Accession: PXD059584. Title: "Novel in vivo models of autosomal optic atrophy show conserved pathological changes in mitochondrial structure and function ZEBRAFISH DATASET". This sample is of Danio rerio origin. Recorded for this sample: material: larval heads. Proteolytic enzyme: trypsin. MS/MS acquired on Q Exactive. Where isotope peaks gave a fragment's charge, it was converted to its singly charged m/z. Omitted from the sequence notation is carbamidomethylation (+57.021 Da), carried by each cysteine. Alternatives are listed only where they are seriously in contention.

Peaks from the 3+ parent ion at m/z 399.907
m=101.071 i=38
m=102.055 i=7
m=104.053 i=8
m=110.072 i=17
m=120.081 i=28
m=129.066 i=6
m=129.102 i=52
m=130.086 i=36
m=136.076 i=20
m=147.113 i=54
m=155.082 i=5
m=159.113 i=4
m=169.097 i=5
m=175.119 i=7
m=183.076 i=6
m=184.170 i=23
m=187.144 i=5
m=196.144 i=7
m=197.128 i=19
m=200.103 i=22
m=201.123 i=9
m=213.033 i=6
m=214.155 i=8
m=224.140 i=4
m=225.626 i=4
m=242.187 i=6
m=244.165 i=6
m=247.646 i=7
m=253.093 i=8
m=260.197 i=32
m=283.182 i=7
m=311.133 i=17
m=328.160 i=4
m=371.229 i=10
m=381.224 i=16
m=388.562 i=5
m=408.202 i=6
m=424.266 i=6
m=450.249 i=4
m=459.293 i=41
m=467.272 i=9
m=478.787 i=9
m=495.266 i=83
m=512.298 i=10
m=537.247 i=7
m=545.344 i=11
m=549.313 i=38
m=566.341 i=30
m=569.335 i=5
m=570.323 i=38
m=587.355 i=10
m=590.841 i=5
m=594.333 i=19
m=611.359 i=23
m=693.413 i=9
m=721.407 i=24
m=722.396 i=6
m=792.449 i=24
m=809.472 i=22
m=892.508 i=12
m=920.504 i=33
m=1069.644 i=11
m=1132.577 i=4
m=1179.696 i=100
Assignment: QLRNVQAQLK (99%)
Matched intensity: 55%
Bond coverage: 7 of 9
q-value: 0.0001
Peak labels: 101.071 (a1+); 129.102 (y1-H2O+); 130.086 (y1-NH3+); 147.113 (y1+); 200.103 (internal-QA); 214.155 (a2+); 224.140 (b2-H2O+); 242.187 (y2-H2O+); 247.646 (b4-H2O++); 260.197 (y2+); 328.160 (internal-QAQ); 371.229 (y3-NH3+); 381.224 (b3-NH3+); 459.293 (y4+); 478.787 (y8++); 495.266 (b4-NH3+); 512.298 (b4+); 570.323 (y5-NH3+); 587.355 (y5+); 594.333 (b5-NH3+); 611.359 (b5+); 721.407 (b6-H2O+); 722.396 (b6-NH3+); 792.449 (b7-H2O+); 920.504 (b8-H2O+); 1069.644 (y9+)